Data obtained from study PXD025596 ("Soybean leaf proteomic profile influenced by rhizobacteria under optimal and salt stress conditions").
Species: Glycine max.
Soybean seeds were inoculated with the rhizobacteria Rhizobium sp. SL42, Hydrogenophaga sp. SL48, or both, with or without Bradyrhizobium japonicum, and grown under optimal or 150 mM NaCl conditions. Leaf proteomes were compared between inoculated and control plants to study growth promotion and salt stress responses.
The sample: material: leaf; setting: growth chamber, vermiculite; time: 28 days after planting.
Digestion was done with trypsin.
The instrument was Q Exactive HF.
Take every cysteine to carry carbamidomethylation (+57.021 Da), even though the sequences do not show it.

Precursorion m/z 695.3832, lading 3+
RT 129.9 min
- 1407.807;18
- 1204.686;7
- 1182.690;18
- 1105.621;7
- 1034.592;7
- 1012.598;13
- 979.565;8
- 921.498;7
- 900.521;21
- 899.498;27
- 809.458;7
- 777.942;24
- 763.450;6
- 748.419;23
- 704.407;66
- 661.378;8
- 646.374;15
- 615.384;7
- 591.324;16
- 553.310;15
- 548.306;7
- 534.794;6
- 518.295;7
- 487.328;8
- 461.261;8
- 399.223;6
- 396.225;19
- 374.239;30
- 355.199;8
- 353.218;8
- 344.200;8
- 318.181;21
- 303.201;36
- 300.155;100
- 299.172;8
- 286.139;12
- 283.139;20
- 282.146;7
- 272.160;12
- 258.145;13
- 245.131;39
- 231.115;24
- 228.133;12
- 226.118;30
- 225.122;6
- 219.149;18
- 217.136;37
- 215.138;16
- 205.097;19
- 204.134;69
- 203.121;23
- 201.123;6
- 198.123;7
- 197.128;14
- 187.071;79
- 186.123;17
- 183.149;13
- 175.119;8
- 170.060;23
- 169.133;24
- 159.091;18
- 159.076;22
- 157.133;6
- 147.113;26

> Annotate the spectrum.
- 147.113: y1
- 204.134: y2
- 303.201: y3
- 374.239: y4
- 487.328: y5
- 615.384: y6
- 899.498: y8
- 1012.598: y9
- 1182.690: y11
- 1407.807: y13
- 704.407: y13^2
- 777.942: y14^2
- 187.071: b2
- 300.155: b3
- 186.123: y2-H2O
- 282.146: b3-H2O
- 159.076: a2
- 272.160: a3
- 198.123: internal-PQ-CO
- 203.121: internal-MV-CO
- 217.136: internal-LM-CO
- 226.118: internal-PQ
- 228.133: internal-AVG
- 231.115: internal-MV
- 245.131: internal-LM
- 283.139: internal-PQG
- 299.172: internal-QGL
- 344.200: internal-LMV
- 396.225: internal-PQGL

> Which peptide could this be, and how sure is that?
- GELMVFPQGLLHFQIAVGK: 0.99

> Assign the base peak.
The ion b3 accounts for m/z 300.155: the first 3 residues (GEL), charge 1+.

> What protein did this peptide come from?
Germin-like protein (LOC100816355, I1MK04), residues 136 to 154; it is shared, with other genes numbering 3.

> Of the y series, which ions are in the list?
y1, y2, y3, y4, y5, y6, y8, y9, y11, y13 and y14.